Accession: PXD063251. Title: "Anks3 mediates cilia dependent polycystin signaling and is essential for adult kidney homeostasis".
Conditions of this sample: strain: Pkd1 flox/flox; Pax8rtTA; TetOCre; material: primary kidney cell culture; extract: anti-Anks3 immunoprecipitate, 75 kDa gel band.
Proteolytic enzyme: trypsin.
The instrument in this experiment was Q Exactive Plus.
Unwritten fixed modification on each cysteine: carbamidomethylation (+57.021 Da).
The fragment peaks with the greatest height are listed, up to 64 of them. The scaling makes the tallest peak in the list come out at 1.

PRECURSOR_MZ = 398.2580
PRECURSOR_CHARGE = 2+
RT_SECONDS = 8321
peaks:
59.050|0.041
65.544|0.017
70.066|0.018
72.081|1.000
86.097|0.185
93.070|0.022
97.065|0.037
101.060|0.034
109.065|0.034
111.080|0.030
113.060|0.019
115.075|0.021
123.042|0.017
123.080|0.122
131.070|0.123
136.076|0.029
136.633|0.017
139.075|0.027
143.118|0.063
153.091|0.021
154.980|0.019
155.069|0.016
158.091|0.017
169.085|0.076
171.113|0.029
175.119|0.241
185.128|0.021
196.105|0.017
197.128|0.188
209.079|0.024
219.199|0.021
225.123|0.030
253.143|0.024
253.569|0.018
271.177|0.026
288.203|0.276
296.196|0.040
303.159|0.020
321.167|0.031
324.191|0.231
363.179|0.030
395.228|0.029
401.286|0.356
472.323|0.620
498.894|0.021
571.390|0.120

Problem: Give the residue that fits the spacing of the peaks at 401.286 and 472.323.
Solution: The separation is 71.037, consistent with alanine (A) at residue mass 71.037.

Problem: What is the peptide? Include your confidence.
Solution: (-17.03)-QLVALLR (near certain, 99%)

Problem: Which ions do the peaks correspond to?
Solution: 72.081 [immonium V]; 86.097 [immonium L/I]; 143.118 [int. VA-CO]; 158.091 [y1-NH3]; 171.113 [int. VA]; 175.119 [y1]; 185.128 [int. AL]; 197.128 [a2]; 225.123 [b2]; 271.177 [y2-NH3]; 288.203 [y2]; 296.196 [a3]; 324.191 [b3]; 395.228 [b4]; 401.286 [y3]; 472.323 [y4]; 571.390 [y5]

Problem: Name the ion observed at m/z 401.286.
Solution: The identity of the m/z 401.286 peak is y3: the last 3 residues (LLR), charge 1+.